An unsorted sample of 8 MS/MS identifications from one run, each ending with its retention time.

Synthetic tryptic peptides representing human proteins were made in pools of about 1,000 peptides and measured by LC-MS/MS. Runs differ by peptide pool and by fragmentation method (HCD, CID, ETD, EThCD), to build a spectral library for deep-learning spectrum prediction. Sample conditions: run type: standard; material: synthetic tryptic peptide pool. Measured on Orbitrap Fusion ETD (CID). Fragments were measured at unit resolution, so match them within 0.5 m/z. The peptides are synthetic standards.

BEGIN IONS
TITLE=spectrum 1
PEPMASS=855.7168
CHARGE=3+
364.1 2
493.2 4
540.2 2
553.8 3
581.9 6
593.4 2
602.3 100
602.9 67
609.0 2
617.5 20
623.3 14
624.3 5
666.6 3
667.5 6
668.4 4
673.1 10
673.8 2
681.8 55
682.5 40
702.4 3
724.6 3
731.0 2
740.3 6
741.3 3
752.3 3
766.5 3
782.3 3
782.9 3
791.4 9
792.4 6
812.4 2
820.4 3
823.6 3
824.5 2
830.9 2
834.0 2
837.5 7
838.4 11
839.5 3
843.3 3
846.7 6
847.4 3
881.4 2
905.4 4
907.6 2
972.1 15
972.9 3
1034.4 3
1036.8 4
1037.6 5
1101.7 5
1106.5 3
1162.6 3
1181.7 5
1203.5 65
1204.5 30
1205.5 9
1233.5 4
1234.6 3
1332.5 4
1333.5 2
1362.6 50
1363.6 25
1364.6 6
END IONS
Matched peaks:
m/z 602.3: y10 2+
m/z 1203.5: y10
m/z 681.8: b13 2+
m/z 1362.6: b13
m/z 1204.5: y10 isotope
m/z 1363.6: b13 isotope
m/z 617.5: b12 2+
m/z 972.1: y17 2+
m/z 623.3: b6
m/z 673.1: b13-H2O 2+
m/z 581.9: b11 2+
m/z 1101.7: b20 2+
m/z 1181.7: b21 2+
m/z 624.3: b6 isotope
m/z 905.4: b9
m/z 1332.5: y11
m/z 493.2: y4
m/z 1233.5: b12
m/z 1162.6: b11
m/z 1106.5: y9
m/z 766.5: y13 2+
m/z 1034.4: b10
m/z 752.3: y6
m/z 1234.6: b12 isotope
m/z 830.9: y14 2+
m/z 881.4: y7
m/z 1333.5: y11 isotope
m/z 364.1: y3
Peptide call: LATHAEPGQEQAEPPQEC(cam)VEC(cam)GK, almost certain
RT: 20.0 min

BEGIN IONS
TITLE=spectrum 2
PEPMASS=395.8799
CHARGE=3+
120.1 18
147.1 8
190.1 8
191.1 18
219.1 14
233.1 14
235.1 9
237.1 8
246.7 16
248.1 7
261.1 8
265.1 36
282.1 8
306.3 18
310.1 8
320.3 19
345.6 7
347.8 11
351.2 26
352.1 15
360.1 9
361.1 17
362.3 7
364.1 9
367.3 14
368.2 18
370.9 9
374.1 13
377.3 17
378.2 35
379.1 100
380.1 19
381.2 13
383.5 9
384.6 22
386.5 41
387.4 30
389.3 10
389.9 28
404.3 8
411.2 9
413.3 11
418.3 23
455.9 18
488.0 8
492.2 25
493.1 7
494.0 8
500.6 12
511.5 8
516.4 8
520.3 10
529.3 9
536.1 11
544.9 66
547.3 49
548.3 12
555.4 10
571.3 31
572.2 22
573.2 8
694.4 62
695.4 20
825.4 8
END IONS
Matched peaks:
m/z 379.1: b4
m/z 544.9: y10 2+
m/z 694.4: y6
m/z 547.3: y5
m/z 265.1: y5-H2O 2+
m/z 389.9: precursor-H2O 3+
m/z 351.2: a4
m/z 492.2: b5
m/z 418.3: y4
m/z 384.6: b7 2+
m/z 695.4: y6 isotope
m/z 320.3: b6 2+
m/z 380.1: b4 isotope
m/z 120.1: immonium F
m/z 246.7: b5 2+
m/z 548.3: y5 isotope
m/z 413.3: b8 2+
m/z 347.8: y6 2+
m/z 520.3: b10 2+
m/z 147.1: y1
m/z 516.4: y9 2+
m/z 190.1: b4 2+
m/z 825.4: b8
m/z 248.1: y2
m/z 493.1: b5 isotope
Peptide call: PGSHIFEGITK, almost certain
RT: 28.4 min

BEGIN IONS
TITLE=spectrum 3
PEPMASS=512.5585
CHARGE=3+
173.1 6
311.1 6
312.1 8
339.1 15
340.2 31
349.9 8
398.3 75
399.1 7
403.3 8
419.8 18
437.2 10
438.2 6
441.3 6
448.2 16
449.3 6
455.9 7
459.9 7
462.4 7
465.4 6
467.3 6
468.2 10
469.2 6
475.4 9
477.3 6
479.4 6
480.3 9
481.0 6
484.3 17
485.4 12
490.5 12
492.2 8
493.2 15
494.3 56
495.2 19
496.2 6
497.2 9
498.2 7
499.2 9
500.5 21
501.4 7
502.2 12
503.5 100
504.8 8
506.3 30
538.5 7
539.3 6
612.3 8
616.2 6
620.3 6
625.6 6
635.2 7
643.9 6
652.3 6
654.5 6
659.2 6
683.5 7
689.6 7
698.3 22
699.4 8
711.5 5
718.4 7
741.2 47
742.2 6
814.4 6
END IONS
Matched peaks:
m/z 398.3: y7 2+
m/z 741.2: b6
m/z 698.3: y6
m/z 419.8: b7 2+
m/z 484.3: y4-H2O
m/z 502.2: y4
m/z 468.2: b8 2+
m/z 497.2: b4
m/z 699.4: y6 isotope
m/z 612.3: b5
m/z 349.9: y6 2+
m/z 403.3: y3
m/z 742.2: b6 isotope
Peptide call: HEMVDEPPVVC(cam)SH, almost certain
RT: 25.0 min

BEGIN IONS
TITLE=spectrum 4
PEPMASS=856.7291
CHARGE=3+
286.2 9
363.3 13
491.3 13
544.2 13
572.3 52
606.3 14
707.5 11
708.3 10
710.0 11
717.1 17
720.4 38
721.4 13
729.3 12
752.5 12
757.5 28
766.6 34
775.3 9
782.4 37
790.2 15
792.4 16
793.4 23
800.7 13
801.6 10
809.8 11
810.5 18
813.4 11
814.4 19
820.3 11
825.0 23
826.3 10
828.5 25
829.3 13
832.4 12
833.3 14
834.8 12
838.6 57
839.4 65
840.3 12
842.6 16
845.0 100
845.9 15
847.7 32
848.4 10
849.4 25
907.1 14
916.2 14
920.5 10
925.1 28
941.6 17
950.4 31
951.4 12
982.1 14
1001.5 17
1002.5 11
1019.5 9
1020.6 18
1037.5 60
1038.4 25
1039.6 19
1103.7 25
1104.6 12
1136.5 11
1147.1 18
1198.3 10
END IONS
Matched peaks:
m/z 1037.5: y9
m/z 572.3: b11 2+
m/z 720.4: y6
m/z 766.6: b14 2+
m/z 950.4: y8
m/z 925.1: b17 2+
m/z 1103.7: b20 2+
m/z 849.4: y7
m/z 828.5: b8
m/z 1038.4: y9 isotope
m/z 814.4: y14 2+
m/z 1147.1: b21 2+
m/z 717.1: b13 2+
m/z 941.6: b9
m/z 606.3: y5
m/z 982.1: b18 2+
m/z 829.3: b8 isotope
m/z 721.4: y6 isotope
m/z 491.3: y4
m/z 363.3: y3
m/z 832.4: y7-NH3
m/z 951.4: y8 isotope
m/z 729.3: b7
m/z 1136.5: y10
m/z 920.5: y16 2+
m/z 1019.5: y9-H2O
Peptide call: KIEDGSVVLDSC(cam)EVSTENDQSTR, almost certain
RT: 28.2 min

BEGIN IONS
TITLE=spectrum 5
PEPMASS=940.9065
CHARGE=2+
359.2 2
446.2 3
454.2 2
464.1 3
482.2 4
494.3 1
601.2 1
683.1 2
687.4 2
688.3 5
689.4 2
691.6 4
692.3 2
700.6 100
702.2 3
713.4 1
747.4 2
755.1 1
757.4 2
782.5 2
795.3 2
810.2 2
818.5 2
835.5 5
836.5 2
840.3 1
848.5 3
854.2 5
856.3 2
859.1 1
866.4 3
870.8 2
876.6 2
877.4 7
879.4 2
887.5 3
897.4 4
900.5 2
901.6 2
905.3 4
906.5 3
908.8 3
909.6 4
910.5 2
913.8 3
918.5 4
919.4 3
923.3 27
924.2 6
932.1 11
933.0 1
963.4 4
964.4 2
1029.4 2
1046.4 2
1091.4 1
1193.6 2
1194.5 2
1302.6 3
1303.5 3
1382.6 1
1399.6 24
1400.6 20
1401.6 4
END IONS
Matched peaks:
m/z 700.6: y13 2+
m/z 1399.6: y13
m/z 1400.6: y13 isotope
m/z 932.1: precursor-H2O 2+
m/z 835.5: y7
m/z 688.3: y6
m/z 897.4: y17 2+
m/z 963.4: y9
m/z 918.5: b9
m/z 464.1: b5-H2O
m/z 1302.6: y12
m/z 1303.5: y12 isotope
m/z 919.4: b9 isotope
m/z 1046.4: b11
m/z 1193.6: b12
m/z 900.5: b9-H2O
m/z 836.5: y7 isotope
m/z 964.4: y9 isotope
m/z 1194.5: b12 isotope
m/z 689.4: y6 isotope
Peptide call: SSSGYPPNQGAFSTEQSH, almost certain
RT: 23.2 min

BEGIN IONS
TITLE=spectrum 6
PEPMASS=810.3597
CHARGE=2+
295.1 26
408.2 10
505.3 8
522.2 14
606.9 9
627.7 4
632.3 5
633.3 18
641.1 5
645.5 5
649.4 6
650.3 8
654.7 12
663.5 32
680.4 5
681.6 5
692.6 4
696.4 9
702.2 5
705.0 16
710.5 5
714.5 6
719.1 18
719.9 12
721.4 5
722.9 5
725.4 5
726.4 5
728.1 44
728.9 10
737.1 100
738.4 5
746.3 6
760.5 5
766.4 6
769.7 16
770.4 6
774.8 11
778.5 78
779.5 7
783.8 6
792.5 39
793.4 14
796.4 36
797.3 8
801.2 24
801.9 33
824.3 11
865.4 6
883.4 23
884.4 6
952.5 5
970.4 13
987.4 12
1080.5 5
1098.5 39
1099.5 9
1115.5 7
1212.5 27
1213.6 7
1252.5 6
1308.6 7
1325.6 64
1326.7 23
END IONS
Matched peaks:
m/z 737.1: b13 2+
m/z 1325.6: b12
m/z 1098.5: b10
m/z 796.4: b7
m/z 663.5: b12 2+
m/z 1212.5: b11
m/z 295.1: y2
m/z 801.2: precursor-H2O 2+
m/z 1326.7: b12 isotope
m/z 883.4: b8
m/z 633.3: b6
m/z 522.2: y4
m/z 970.4: b9
m/z 987.4: y8
m/z 774.8: y13 2+
m/z 824.3: y7
m/z 408.2: y3
m/z 606.9: b11 2+
m/z 1099.5: b10 isotope
m/z 505.3: b5
m/z 650.3: y5
m/z 797.3: b7 isotope
m/z 1115.5: y9
m/z 1308.6: b12-NH3
m/z 1213.6: b11 isotope
m/z 865.4: b8-H2O
m/z 1252.5: y10
m/z 884.4: b8 isotope
m/z 1080.5: b10-H2O
m/z 632.3: y5-H2O
m/z 726.4: y12 2+
m/z 952.5: b9-H2O
Peptide call: APAQHQYSSQNLM(ox)E, almost certain
RT: 18.3 min

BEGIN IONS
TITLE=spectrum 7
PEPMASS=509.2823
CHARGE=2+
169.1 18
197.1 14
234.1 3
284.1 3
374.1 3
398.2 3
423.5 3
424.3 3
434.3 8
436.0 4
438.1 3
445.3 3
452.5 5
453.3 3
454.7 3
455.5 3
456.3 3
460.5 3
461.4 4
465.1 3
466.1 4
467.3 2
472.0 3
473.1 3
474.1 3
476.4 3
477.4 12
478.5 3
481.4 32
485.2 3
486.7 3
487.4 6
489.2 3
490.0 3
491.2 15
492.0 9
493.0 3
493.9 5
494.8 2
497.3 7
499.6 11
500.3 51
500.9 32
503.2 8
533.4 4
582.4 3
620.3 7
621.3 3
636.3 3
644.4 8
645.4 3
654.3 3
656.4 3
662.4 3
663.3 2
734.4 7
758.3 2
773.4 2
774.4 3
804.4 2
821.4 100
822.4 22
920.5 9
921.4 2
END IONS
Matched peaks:
m/z 821.4: y8
m/z 500.3: precursor-H2O 2+
m/z 822.4: y8 isotope
m/z 169.1: a2
m/z 197.1: b2
m/z 920.5: y9
m/z 434.3: y4
m/z 734.4: y7
m/z 620.3: y6
m/z 533.4: y5
m/z 284.1: b3
m/z 234.1: y2
m/z 485.2: b5
m/z 654.3: b7-NH3
m/z 398.2: b4
m/z 621.3: y6 isotope
m/z 921.4: y9 isotope
m/z 804.4: y8-NH3
Peptide call: PVSNSVSLSK, almost certain
RT: 19.0 min

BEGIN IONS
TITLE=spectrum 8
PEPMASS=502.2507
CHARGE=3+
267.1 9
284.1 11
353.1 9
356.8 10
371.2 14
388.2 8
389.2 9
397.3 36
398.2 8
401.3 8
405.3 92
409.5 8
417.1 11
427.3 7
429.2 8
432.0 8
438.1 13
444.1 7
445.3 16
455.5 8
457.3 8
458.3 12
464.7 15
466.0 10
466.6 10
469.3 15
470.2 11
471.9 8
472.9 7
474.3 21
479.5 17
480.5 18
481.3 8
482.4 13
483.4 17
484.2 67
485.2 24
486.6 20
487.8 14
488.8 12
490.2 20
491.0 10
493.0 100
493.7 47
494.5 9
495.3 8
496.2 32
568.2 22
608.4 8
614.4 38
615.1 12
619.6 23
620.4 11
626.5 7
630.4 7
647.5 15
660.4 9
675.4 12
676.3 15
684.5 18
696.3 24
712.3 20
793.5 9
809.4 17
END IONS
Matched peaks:
m/z 405.3: y7 2+
m/z 397.3: b7 2+
m/z 696.3: b6
m/z 568.2: b5
m/z 712.3: y6
m/z 684.5: y12 2+
m/z 809.4: y7
m/z 469.3: y8 2+
m/z 615.1: y5
m/z 675.4: b12 2+ or y12-H2O 2+
m/z 356.8: y6 2+
m/z 793.5: b7
m/z 267.1: b2
Peptide call: HEMVAKPPVIC(cam)SH, almost certain
RT: 22.3 min